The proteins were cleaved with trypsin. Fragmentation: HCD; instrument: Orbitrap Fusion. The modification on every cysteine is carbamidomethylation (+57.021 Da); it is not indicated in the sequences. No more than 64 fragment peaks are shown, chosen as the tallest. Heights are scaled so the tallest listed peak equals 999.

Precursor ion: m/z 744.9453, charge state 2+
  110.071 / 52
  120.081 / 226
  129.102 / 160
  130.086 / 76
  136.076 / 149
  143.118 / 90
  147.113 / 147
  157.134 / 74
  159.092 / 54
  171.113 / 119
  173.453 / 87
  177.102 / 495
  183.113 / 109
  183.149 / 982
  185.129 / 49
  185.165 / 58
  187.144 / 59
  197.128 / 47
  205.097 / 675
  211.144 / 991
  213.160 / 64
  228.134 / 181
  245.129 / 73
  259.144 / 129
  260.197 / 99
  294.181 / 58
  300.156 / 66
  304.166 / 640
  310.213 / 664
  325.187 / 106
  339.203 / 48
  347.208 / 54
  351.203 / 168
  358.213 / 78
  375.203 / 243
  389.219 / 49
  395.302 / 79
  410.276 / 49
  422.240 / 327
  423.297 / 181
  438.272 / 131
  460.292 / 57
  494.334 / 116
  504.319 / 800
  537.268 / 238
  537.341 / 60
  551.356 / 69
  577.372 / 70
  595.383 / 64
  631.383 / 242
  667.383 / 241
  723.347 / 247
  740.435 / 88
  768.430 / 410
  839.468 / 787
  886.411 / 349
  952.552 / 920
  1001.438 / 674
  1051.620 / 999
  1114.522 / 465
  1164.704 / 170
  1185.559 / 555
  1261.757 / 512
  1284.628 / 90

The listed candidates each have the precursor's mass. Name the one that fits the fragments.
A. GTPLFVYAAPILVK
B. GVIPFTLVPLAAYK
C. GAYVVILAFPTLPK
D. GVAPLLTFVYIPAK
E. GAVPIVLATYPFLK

E. A count of matched b and y ions gives 1 for A, 1 for B, 1 for C, 9 for D and 15 for E.

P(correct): 99%
Fragment assignments:
120.081: immonium F
129.102: y1-18
130.086: y1-17
136.076: immonium Y
147.113: y1
228.134: b3
260.197: y2
310.213: internal VPI
325.187: b4
358.213: internal PFL
410.276: a5
423.297: internal PIVL
438.272: b5
494.334: internal PIVLA
504.319: y4
537.341: b6
595.383: internal PIVLAT
631.383: y11^2+
667.383: y5
768.430: y6
839.468: y7
952.552: y8
1051.620: y9
1164.704: y10
1261.757: y11
Likely co-fragmented peptide: GFVALDYWDAGFK, 2+, precursor 744.86. Ions: b2 205.097, y2 294.181, b3 304.166, y3 351.203, b4 375.203, y4 422.240, y5 537.268, y6 723.347, y7 886.411, y8 1001.438, y9 1114.522, y10 1185.559, y11 1284.628